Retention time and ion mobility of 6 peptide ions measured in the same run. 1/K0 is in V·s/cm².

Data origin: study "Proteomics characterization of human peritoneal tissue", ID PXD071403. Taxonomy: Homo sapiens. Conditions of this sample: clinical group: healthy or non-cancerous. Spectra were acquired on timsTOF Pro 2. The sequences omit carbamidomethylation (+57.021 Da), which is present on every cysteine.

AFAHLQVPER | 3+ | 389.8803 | 30.5 min | 0.731
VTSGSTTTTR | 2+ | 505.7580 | 3.3 min | 0.822
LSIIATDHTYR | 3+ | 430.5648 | 32.9 min | 0.767
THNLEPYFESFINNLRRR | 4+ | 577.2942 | 71.4 min | 0.807
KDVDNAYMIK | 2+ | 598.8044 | 20.9 min | 0.947
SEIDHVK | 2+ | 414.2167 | 5.6 min | 0.774